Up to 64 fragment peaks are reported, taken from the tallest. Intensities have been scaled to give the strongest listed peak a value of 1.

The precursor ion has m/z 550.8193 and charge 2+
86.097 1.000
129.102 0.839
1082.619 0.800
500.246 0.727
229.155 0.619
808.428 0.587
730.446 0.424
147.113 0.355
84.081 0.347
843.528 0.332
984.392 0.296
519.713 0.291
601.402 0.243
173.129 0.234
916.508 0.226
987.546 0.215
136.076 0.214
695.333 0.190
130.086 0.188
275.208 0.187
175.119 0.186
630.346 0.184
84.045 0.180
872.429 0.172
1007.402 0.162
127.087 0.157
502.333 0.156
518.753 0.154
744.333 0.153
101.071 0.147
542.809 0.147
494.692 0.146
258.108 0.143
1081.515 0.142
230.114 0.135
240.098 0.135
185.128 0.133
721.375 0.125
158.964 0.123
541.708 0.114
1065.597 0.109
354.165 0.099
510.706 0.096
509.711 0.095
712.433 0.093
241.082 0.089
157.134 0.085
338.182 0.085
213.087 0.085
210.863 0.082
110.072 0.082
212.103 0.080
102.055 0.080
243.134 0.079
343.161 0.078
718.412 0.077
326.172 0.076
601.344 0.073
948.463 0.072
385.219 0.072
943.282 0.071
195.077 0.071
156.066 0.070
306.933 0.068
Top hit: QEIEVNIKK
Estimated confidence: 0.99
Next best: none close
PTMs: none; Intensity explained: 41%; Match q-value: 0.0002; Source protein: Fe-S oxidoreductase (NCAV_0726, A0A2K5AQL7); Position in protein: 302-310; Organism: Candidatus Nitrosocaldus
Assignments: 84.045: imm. E-H2O; 84.081: imm. K-NH3; 86.097: imm. L/I; 101.071: a1; 102.055: imm. E; 129.102: y1-H2O; 130.086: y1-NH3; 147.113: y1; 230.114: a2; 240.098: b2-H2O; 241.082: b2-NH3; 258.108: b2; 275.208: y2; 343.161: int. EVN; 354.165: b3-NH3; 502.333: y4; 601.402: y5; 695.333: b6-H2O; 712.433: y6-H2O; 730.446: y6; 843.528: y7

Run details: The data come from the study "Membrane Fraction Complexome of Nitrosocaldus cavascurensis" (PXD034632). Sample from Candidatus Nitrosocaldus cavascurensis. Sample details: material: cell membrane fraction; medium: freshwater medium with 1 mM ammonium chloride and 1 mM pyruvate; setting: bioreactor batch culture at 68 °C, pH 7.0; extract: n-dodecyl-beta-D-maltoside solubilized membrane proteins, blue-native PAGE gel bands. The peptides come from proteins digested with trypsin. Run on Q Exactive HF. Where isotope peaks gave a fragment's charge, it was converted to its singly charged m/z.